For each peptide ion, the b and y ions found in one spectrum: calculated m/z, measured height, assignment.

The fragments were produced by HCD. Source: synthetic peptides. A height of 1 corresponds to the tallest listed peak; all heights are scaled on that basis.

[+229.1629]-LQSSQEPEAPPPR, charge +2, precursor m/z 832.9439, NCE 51
  175.119	0.72 <y1>
  272.172	0.40 <y2>
  343.254	1.00 <b1>
  369.224	0.51 <y3>
  466.277	0.75 <y4>
  471.313	0.81 <b2>
  537.314	0.47 <y5>
  558.345	0.47 <b3>
  645.377	0.43 <b4>
  666.357	0.02 <y6>
  763.410	0.25 <y7>
  773.435	0.47 <b5>
  902.478	0.42 <b6>
  999.531	0.04 <b7>
  1107.543	0.02 <y10>
  1128.573	0.04 <b8>

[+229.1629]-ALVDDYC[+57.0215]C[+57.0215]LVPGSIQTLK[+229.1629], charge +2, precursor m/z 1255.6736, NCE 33
  301.207	0.11 <b1>
  376.276	0.20 <y1>
  414.291	0.16 <b2>
  489.360	0.09 <y2>
  513.360	0.13 <b3>
  590.407	0.11 <y3>
  628.387	0.24 <b4>
  718.466	0.11 <y4>
  743.414	0.32 <b5>
  831.550	0.04 <y5>
  906.477	0.09 <b6>
  918.582	0.04 <y6>
  1066.508	0.07 <b7>
  1072.656	1.00 <y8>
  1171.725	0.10 <y9>
  1226.538	0.13 <b8>
  1284.809	0.03 <y10>
  1339.622	0.23 <b9>
  1438.691	0.43 <b10>
  1444.839	0.03 <y11>
  1604.870	0.02 <y12>
  1767.933	0.02 <y13>
  1882.960	0.01 <y14>

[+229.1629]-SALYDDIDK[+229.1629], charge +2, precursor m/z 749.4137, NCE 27
  317.202	0.18 <b1>
  376.276	1.00 <y1>
  388.239	0.24 <b2>
  491.303	0.12 <y2>
  501.323	0.30 <b3>
  604.387	0.34 <y3>
  664.387	0.12 <b4>
  719.414	0.29 <y4>
  779.414	0.27 <b5>
  834.441	0.09 <y5>
  894.441	0.22 <b6>
  997.504	0.10 <y6>
  1007.525	0.03 <b7>
  1110.588	0.05 <y7>
  1122.552	0.19 <b8>
  1181.625	0.04 <y8>

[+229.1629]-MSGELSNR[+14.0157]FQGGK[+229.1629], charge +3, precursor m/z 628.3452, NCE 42
  217.152	0.03 <y2^2+>
  361.211	0.47 <b1>
  376.276	0.23 <y1>
  433.297	0.24 <y2>
  448.243	0.18 <b2>
  468.285	0.04 <y6^2+>
  490.319	1.00 <y3>
  505.264	0.19 <b3>
  525.306	0.03 <y7^2+>
  559.795	0.05 <b8^2+>
  568.822	0.03 <y8^2+>
  618.377	0.51 <y4>
  625.364	0.11 <y9^2+>
  633.329	0.04 <b9^2+>
  634.307	0.71 <b4>
  718.396	0.06 <y11^2+>
  747.391	0.29 <b5>
  761.912	0.13 <y12^2+>
  765.446	0.39 <y5>
  834.423	0.21 <b6>
  948.466	0.16 <b7>

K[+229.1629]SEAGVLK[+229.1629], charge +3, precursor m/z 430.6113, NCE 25
  245.184	0.09 <y2^2+>
  294.718	0.02 <y3^2+>
  323.192	0.01 <b4^2+>
  351.703	0.11 <b5^2+>
  376.276	0.64 <y1>
  401.237	0.07 <b6^2+>
  445.297	0.06 <b2>
  457.779	0.01 <b7^2+>
  489.360	1.00 <y2>
  574.340	0.20 <b3>
  588.428	0.06 <y3>
  645.377	0.07 <b4>
  645.450	0.09 <y4>
  702.398	0.50 <b5>
  716.487	0.03 <y5>
  801.467	0.14 <b6>

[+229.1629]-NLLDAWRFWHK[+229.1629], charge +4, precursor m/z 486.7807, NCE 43
  257.171	0.12 <y2^2+>
  344.213	1.00 <b1>
  350.211	0.01 <y3^2+>
  376.276	0.58 <y1>
  420.572	0.02 <y7^3+>
  423.745	0.01 <y4^2+>
  457.297	0.67 <b2>
  501.795	0.04 <y5^2+>
  513.335	0.21 <y2>
  549.817	0.11 <b7^2+>
  570.381	0.05 <b3>
  594.835	0.08 <y6^2+>
  623.351	0.02 <b8^2+>
  630.354	0.15 <y7^2+>
  685.408	0.17 <b4>
  687.867	0.18 <y8^2+>
  699.414	0.05 <y3>
  744.409	0.02 <y9^2+>
  756.445	0.04 <b5>
  846.482	0.04 <y4>

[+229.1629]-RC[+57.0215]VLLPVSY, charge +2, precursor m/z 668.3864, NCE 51
  182.081	0.88 <y1>
  269.113	0.28 <y2>
  368.182	0.01 <y3>
  379.731	0.59 <b4^2+>
  386.271	0.84 <b1>
  436.273	0.13 <b5^2+>
  484.799	0.06 <b6^2+>
  546.302	0.33 <b2>
  645.370	1.00 <b3>
  758.454	0.81 <b4>
  871.539	0.13 <b5>

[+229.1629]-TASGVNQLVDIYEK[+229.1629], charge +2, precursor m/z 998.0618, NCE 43
  331.218	0.60 <b1>
  376.276	1.00 <y1>
  402.255	0.46 <b2>
  489.287	0.40 <b3>
  505.318	0.29 <y2>
  546.308	0.74 <b4>
  645.377	0.39 <b5>
  668.382	0.33 <y3>
  759.420	0.38 <b6>
  781.466	0.26 <y4>
  887.478	0.39 <b7>
  896.493	0.14 <y5>
  995.561	0.10 <y6>
  1000.562	0.15 <b8>
  1099.631	0.03 <b9>
  1108.645	0.03 <y7>
  1214.658	0.21 <b10>
  1350.747	0.03 <y9>

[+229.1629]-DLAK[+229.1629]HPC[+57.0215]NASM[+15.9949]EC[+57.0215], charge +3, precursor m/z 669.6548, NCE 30
  179.048	0.53 <y1>
  308.091	0.08 <y2>
  345.197	0.11 <b1>
  443.792	0.15 <b4^2+>
  455.126	0.06 <y3>
  458.281	0.03 <b2>
  512.321	1.00 <b5^2+>
  529.318	0.02 <b3>
  542.159	0.03 <y4>
  560.848	0.03 <b6^2+>
  640.863	0.07 <b7^2+>
  697.884	0.18 <b8^2+>
  733.403	0.29 <b9^2+>
  776.919	0.20 <b10^2+>
  850.437	0.16 <b11^2+>
  886.576	0.03 <b4>
  914.958	0.17 <b12^2+>
  984.322	0.09 <y8>
  1023.635	0.05 <b5>

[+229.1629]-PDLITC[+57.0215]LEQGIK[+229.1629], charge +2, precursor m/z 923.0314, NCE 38
  376.276	0.56 <y1>
  442.250	1.00 <b2>
  489.360	0.10 <y2>
  546.381	0.31 <y3>
  555.334	0.49 <b3>
  668.418	0.37 <b4>
  674.440	0.21 <y4>
  769.466	0.13 <b5>
  803.482	0.13 <y5>
  916.567	0.09 <y6>
  929.496	0.11 <b6>
  1042.580	0.08 <b7>
  1076.597	0.10 <y7>
  1171.623	0.11 <b8>
  1177.645	0.19 <y8>
  1290.729	0.06 <y9>
  1299.682	0.06 <b9>
  1356.703	0.07 <b10>
  1403.813	0.09 <y10>
  1469.787	0.05 <b11>
  1518.840	0.01 <y11>

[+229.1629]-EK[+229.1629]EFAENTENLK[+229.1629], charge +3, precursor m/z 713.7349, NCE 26
  358.739	0.05 <b2^2+>
  359.213	0.07 <b1>
  376.276	0.53 <y1>
  417.250	0.03 <y5^2+>
  423.260	0.35 <b3^2+>
  474.272	0.05 <y6^2+>
  489.360	0.27 <y2>
  496.794	0.30 <b4^2+>
  532.313	0.39 <b5^2+>
  596.834	0.87 <b6^2+>
  603.403	0.65 <y3>
  653.856	0.68 <b7^2+>
  704.380	0.80 <b8^2+>
  732.445	0.44 <y4>
  768.901	1.00 <b9^2+>
  825.922	0.53 <b10^2+>
  833.493	0.26 <y5>
  882.464	0.40 <b11^2+>
  947.536	0.29 <y6>
  1063.619	0.05 <b5>
  1076.578	0.12 <y7>
  1147.616	0.09 <y8>
  1192.661	0.07 <b6>
  1294.684	0.06 <y9>

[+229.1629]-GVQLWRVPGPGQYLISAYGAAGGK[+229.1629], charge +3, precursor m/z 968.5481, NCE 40
  287.192	0.47 <b1>
  376.276	1.00 <y1>
  386.260	0.32 <b2>
  433.297	0.36 <y2>
  485.295	0.20 <b6^2+>
  490.319	0.88 <y3>
  514.319	0.65 <b3>
  561.356	0.73 <y4>
  611.867	0.09 <b9^2+>
  627.403	0.43 <b4>
  632.393	0.28 <y5>
  688.904	0.16 <b11^2+>
  689.414	0.93 <y6>
  752.933	0.67 <b12^2+>
  813.482	0.29 <b5>
  834.465	0.65 <b13^2+>
  852.478	0.46 <y7>
  891.007	0.45 <b14^2+>
  923.515	0.27 <y8>
  947.549	0.19 <b15^2+>
  1010.547	0.64 <y9>
  1123.631	0.16 <y10>

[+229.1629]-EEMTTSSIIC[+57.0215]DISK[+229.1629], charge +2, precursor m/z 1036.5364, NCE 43
  359.213	0.74 <b1>
  376.276	0.53 <y1>
  463.308	0.52 <y2>
  488.255	1.00 <b2>
  576.392	0.36 <y3>
  619.296	0.42 <b3>
  691.419	0.07 <y4>
  720.344	0.25 <b4>
  821.391	0.13 <b5>
  851.449	0.12 <y5>
  908.423	0.15 <b6>
  964.534	0.06 <y6>
  995.455	0.18 <b7>
  1077.618	0.01 <y7>
  1108.539	0.04 <b8>
  1221.623	0.02 <b9>